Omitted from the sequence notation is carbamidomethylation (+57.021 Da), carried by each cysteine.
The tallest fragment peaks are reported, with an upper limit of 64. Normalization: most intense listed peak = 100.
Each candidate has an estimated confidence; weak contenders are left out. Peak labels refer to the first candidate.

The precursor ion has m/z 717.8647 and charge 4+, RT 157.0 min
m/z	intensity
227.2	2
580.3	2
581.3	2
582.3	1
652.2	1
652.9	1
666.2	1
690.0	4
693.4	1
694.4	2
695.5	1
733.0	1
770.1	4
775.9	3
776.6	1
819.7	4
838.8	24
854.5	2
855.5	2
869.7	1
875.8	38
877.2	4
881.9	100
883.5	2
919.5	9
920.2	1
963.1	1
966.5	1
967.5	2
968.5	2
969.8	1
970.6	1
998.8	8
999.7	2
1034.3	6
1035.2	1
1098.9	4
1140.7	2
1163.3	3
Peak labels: y23 3+ = 881.9; y23-H2O 3+ = 875.8; y22 3+ = 838.8; y24 3+ = 919.5; y17 2+ = 998.8; y18 2+ = 1034.3; y18 3+ = 690.0; y21 3+ = 819.7; y20 2+ = 1163.3; y5-H2O = 694.4
ID: IIEGMEEAGSVALEELVEKEKDRFF (90%)
Modified residues: none | Formula: C127H202N30O43S | Calculated monoisotopic mass: 2867.4263 Da | Precursor mass error: +1.2 ppm | Matched intensity: 79% | Cleavages seen: 7 of 24 | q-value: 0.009 | Taxon: Homo sapiens | Precursor neutral mass: 2867.430 Da | Stretches of unproven order: G9-F25

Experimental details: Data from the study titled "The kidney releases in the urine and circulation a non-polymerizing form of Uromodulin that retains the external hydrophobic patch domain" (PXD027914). Sample origin: Homo sapiens. Sample conditions: method: Orbitrap Fusion Lumos, chymotrypsin digest, CID. The peptides result from digestion with chymotrypsin. Fragment ions were generated by CID. Fragment masses are of low resolution, good to about 0.5 m/z.